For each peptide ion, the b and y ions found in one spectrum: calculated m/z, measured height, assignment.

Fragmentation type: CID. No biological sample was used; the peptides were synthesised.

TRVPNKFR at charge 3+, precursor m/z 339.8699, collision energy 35
129.582	90 "b2^2+"
175.119	146 "y1"
225.645	112 "y3^2+"
227.642	34 "b4^2+"
258.156	236 "b2"
284.664	34 "b5^2+"
322.187	1000 "y2"
331.193	247 "y5^2+"
357.224	494 "b3"
380.727	90 "y6^2+"
422.245	101 "b7^2+"
450.282	315 "y3"
454.277	11 "b4"
458.777	56 "y7^2+"
564.325	79 "y4"
568.320	191 "b5"

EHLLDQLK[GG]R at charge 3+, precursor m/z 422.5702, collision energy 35
175.119	170 "y1"
209.132	50 "y2^2+"
265.674	140 "y3^2+"
267.109	60 "b2"
304.656	50 "b5^2+"
329.703	290 "y4^2+"
368.685	100 "b6^2+"
380.193	80 "b3"
387.217	140 "y5^2+"
417.257	1000 "y2"
443.759	170 "y6^2+"
493.277	40 "b4"
500.301	340 "y7^2+"
530.341	450 "y3"
546.296	100 "b8^2+"
568.830	30 "y8^2+"
608.304	220 "b5"
658.399	30 "y4"
736.362	190 "b6"
773.426	20 "y5"
849.446	30 "b7"

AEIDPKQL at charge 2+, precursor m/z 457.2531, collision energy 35
132.102	20 "y1"
201.087	680 "b2"
243.158	40 "y4^2+"
260.160	40 "y2"
314.171	200 "b3"
327.676	20 "b6^2+"
357.213	190 "y6^2+"
388.255	40 "y3"
391.706	60 "b7^2+"
421.735	40 "y7^2+"
429.198	420 "b4"
485.308	630 "y4"
526.251	10 "b5"
600.335	580 "y5"
654.346	150 "b6"
713.419	1000 "y6"
782.404	320 "b7"

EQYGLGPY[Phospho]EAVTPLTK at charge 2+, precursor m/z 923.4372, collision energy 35
421.172	10 "b3"
458.297	340 "y4"
478.193	10 "b4"
559.345	230 "y5"
591.277	90 "b5"
599.791	30 "y10^2+"
628.302	60 "y11^2+"
648.299	40 "b6"
658.413	40 "y6"
684.844	40 "y12^2+"
713.355	80 "y13^2+"
729.451	50 "y7"
745.352	10 "b7"
794.887	360 "y14^2+"
858.493	40 "y8"
858.916	20 "y15^2+"
1101.523	10 "y9"
1117.424	20 "b9"
1188.461	20 "b10"
1198.576	230 "y10"
1255.597	1000 "y11"
1287.529	100 "b11"
1368.681	40 "y12"
1388.577	100 "b12"
1425.703	100 "y13"
1588.766	20 "y14"

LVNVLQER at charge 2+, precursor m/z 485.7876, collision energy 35
175.119	150 "y1"
213.160	320 "b2"
273.156	20 "y4^2+"
304.162	120 "y2"
322.690	50 "y5^2+"
327.203	240 "b3"
379.711	150 "y6^2+"
426.271	370 "b4"
429.246	140 "y7^2+"
432.220	360 "y3"
539.355	170 "b5"
545.304	680 "y4"
644.373	230 "y5"
667.414	80 "b6"
758.416	1000 "y6"
796.456	70 "b7"
857.484	20 "y7"

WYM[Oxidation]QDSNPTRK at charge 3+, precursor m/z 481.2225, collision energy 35
147.113	26 "y1"
251.161	231 "y4^2+"
308.182	77 "y5^2+"
350.150	128 "b2"
351.698	1000 "y6^2+"
404.262	51 "y3"
409.212	154 "y7^2+"
473.241	282 "y8^2+"
497.185	77 "b3"
501.314	513 "y4"
546.759	872 "y9^2+"
615.357	51 "y5"
625.244	51 "b4"
628.290	615 "y10^2+"
648.277	128 "b10^2+"
702.389	26 "y6"
740.271	231 "b5"
827.303	26 "b6"

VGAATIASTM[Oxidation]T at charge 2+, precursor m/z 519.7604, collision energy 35
228.134	38 "b3"
267.101	135 "y2"
299.171	115 "b4"
368.149	346 "y3"
400.219	288 "b5"
455.181	808 "y4"
513.303	96 "b6"
526.218	288 "y5"
584.340	712 "b7"
639.302	192 "y6"
671.372	212 "b8"
740.349	135 "y7"
772.420	135 "b9"
811.387	96 "y8"
919.455	1000 "b10"

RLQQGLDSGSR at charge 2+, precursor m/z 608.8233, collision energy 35
398.251	20 "b3"
406.204	940 "y4"
521.231	20 "y5"
526.310	20 "b4"
583.331	20 "b5"
691.337	20 "y7"
696.415	50 "b6"
811.442	1000 "b7"
819.396	10 "y8"
898.474	30 "b8"
947.454	20 "y9"
955.496	30 "b9"
1042.528	40 "b10"
1060.538	60 "y10"

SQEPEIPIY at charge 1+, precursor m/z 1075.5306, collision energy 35
345.140	20 "b3"
392.218	70 "y3"
505.302	20 "y4"
571.236	40 "b5"
684.320	1000 "b6"
731.397	180 "y6"
781.373	20 "b7"
860.440	40 "y7"
894.457	240 "b8"